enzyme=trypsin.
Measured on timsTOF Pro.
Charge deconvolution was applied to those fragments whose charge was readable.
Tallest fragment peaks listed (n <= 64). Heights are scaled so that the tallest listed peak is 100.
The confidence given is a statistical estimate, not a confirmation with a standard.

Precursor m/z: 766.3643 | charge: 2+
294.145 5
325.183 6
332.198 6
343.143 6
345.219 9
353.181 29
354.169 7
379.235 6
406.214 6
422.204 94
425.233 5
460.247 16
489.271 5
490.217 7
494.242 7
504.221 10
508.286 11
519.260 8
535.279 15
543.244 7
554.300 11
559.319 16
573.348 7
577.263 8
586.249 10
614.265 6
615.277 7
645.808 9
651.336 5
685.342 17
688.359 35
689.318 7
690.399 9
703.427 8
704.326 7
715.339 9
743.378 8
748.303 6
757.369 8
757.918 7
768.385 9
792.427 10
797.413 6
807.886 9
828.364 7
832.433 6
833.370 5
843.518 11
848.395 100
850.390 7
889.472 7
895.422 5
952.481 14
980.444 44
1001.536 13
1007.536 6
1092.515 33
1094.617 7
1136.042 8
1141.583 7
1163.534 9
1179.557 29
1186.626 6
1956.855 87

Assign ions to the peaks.
y3: 345.219
y4: 460.247
y5: 559.319
y6: 688.359
y7: 848.395
y8++: 490.217
y9: 1092.515
y10: 1179.557
b3: 353.181
b4-H2O: 422.204
b5-H2O: 535.279
a3: 325.183
precursor-H2O++: 757.369

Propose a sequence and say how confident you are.
(-17.03)-QIQSLMC(+57.02)EVDGLR
ID confidence: 0.99

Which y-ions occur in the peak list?
y3, y4, y5, y6, y7, y8, y9 and y10.